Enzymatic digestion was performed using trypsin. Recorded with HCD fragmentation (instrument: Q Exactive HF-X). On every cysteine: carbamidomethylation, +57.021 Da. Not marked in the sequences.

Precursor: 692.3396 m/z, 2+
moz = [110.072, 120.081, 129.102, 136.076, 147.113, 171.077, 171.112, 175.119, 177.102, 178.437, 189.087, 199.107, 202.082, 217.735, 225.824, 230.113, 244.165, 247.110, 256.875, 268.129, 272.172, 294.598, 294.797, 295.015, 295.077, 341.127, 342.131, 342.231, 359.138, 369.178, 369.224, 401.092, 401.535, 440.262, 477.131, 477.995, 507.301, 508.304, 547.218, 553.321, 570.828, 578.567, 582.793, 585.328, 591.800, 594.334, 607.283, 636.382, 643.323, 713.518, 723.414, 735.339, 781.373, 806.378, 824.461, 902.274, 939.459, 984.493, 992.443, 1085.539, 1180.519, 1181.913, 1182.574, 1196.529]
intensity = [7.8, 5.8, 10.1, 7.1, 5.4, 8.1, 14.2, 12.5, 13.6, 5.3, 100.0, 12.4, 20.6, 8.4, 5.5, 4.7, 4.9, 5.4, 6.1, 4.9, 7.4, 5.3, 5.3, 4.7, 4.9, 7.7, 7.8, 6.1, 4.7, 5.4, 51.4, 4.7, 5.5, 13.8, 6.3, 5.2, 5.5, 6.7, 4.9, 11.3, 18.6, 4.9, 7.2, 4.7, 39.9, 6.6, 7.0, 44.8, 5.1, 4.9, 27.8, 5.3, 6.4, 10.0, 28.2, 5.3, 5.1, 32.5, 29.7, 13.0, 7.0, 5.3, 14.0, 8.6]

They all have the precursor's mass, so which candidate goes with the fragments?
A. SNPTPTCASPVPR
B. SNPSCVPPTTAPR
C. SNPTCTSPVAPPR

Answer: C
Looking at matched b and y ions, we get 7 for A, 6 for B and 11 for C.

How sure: firm
Fragment annotation: 171.077 (int. TS-H2O), 171.112 (int. VA), 175.119 (y1), 189.087 (int. TS), 199.107 (int. PT), 202.082 (b2), 272.172 (y2), 341.127 (int. PTC-H2O), 359.138 (int. PTC), 369.224 (y3), 440.262 (y4), 547.218 (int. PTCTS), 582.793 (y11-H2O²⁺), 591.800 (y11²⁺), 636.382 (y6), 723.414 (y7), 824.461 (y8), 984.493 (y9), 1085.539 (y10)